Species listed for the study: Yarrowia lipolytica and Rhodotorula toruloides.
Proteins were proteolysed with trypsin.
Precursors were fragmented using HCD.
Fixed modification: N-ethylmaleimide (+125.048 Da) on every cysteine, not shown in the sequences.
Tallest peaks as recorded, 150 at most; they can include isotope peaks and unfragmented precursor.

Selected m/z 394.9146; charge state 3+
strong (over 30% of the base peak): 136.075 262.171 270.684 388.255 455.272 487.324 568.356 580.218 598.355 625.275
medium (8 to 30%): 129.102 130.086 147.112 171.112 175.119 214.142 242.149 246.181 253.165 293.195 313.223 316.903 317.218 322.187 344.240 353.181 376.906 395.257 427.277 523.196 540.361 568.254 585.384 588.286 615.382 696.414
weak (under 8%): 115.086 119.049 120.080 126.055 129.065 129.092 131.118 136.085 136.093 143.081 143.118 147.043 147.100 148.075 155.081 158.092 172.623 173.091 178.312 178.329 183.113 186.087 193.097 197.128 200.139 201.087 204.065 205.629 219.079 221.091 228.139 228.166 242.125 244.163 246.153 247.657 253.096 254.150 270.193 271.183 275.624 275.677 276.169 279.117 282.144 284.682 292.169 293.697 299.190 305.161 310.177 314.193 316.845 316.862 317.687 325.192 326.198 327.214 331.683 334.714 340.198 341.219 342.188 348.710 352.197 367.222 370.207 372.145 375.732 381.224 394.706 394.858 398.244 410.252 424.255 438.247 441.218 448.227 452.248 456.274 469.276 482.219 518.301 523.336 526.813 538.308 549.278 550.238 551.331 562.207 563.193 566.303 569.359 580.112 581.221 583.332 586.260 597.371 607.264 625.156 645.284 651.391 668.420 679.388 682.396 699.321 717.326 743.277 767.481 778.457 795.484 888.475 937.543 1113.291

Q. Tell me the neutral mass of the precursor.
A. The calculation (m/z − 1.00728) × 3 returns 1181.722 Da.

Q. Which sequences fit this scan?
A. LRGQLQVAAVK 99%

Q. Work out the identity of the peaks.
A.
- y1 +K, 147.112
- y2 +V, 246.181
- y3 +A, 317.218
- y4 +A, 388.255
- y5 +V, 487.324
- y5^2, 244.163
- y6 +Q, 615.382
- b2 +LR, 270.193
- b3 +G, 327.214
- b4 +Q, 455.272
- b4^2, 228.139
- b5 +L, 568.356
- b5^2, 284.682
- b6 +Q, 696.414
- b6^2, 348.710
- b7 +V, 795.484
- b7^2, 398.244
- y1-18, 129.102
- y1-17, 130.086
- y6-17, 598.355
- y10-17^2, 526.813
- b2-17, 253.165
- b4-17, 438.247
- b5-17, 551.331
- b5-18^2, 275.677
- b5-17^2, 276.169
- b6-17, 679.388
- b6-17^2, 340.198
- b7-17, 778.457
- a4, 427.277
- a5, 540.361
- a6, 668.420
- internal VAA, 242.149
- internal LQV, 341.219
- internal RGQ, 342.188
- internal QLQ, 370.207
- internal QLQV, 469.276
- b4 isotope, 456.274
- b5 isotope, 569.359

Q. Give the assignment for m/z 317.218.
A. m/z 317.218 is due to y3, that is, the last 3 residues (AVK), charge 1+.